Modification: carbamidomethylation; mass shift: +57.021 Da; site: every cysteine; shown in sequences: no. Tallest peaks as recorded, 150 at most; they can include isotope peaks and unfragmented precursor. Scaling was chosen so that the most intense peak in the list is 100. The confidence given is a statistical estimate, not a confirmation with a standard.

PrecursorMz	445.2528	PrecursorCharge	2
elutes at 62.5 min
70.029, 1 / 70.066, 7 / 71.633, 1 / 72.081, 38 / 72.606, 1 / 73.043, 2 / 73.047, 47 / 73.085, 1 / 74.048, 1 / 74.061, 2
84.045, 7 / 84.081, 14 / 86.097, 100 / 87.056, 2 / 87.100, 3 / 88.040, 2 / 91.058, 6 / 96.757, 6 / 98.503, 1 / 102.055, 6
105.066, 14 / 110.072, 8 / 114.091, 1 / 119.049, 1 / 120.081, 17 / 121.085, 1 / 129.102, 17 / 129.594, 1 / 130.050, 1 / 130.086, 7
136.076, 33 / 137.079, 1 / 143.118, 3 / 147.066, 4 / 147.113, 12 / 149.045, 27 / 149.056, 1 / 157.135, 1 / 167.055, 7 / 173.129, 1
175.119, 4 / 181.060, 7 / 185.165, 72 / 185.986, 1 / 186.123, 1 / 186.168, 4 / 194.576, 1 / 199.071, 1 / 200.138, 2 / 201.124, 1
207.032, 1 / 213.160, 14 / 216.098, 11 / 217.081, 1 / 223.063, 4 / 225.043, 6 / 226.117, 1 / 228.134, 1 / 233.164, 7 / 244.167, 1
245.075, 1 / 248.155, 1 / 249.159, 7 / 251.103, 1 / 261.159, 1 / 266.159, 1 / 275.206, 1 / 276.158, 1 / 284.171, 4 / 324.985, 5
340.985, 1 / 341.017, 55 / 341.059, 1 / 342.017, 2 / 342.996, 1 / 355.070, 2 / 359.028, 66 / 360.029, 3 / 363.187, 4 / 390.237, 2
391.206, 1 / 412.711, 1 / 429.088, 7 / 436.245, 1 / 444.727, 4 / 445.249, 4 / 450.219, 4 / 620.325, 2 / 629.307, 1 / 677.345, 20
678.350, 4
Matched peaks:
y1 +K 147.113
y2 +E 276.158
y3 +S 363.187
y4 +S 450.219
y6 +GL 620.325
y7 +G 677.345
b2 +LV 213.160
y1-H2O 129.102
y1-NH3 130.086
a2 185.165
parent-H2O++ 436.245
parent++ 445.249
GGL internal 228.134
imm. V 72.081
imm. E-H2O 84.045
imm. K-NH3 84.081
imm. L/I 86.097
imm. E 102.055
imm. L/I iso1 87.100
a2 iso1 186.168
y7 iso1 678.350
Peptide call: LVGGLSSEK, 99%
Modifications: none; Chemical formula: C38H68N10O14; Matched intensity: 44%; Bond coverage: 6 of 8; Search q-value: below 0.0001; Source protein: AAA+ ATPase domain-containing protein (TRIADDRAFT_20411, B3RPT9); Protein positions: 3329-3337; Neutral mass: 888.491 Da; Order taken from the database: L1-V2, G4-L5

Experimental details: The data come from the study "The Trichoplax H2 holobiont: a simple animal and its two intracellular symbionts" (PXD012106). Sample: Trichoplax sp. H2. Sample details: material: whole animals. Peptides were generated by digestion with trypsin. Peptides were fragmented with HCD and the spectra were recorded on Q Exactive.